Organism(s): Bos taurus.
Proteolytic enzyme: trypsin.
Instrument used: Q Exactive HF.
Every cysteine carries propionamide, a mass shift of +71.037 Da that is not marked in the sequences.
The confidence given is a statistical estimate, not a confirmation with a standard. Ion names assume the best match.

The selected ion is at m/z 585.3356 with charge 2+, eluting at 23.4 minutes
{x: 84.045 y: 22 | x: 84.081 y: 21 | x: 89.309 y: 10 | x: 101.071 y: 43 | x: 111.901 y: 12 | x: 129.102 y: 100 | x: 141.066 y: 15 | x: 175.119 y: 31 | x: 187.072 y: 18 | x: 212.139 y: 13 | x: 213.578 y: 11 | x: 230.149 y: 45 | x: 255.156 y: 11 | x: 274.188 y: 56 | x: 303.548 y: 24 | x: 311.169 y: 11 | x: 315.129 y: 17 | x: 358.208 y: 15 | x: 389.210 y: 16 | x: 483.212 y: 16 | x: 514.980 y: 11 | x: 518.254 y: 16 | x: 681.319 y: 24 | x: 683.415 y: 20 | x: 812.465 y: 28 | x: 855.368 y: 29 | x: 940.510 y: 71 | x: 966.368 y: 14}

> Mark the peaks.
175.119  y1 +R
274.188  y2 +V
683.415  y6
812.465  y7 +E
940.510  y8 +Q
230.149  b2 +TK
358.208  b3 +Q
212.139  b2-H2O
311.169  internal PVN
84.045  E-H2O immonium
84.081  K-NH3 immonium
101.071  Q immonium

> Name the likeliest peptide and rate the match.
1. TKQEVPVNVR, 99%
Probably mixed in: ADQCYEDVR [z=2] - b2 187.072, b3 315.129, y3 389.210, y4 518.254, y5 681.319, y6 855.368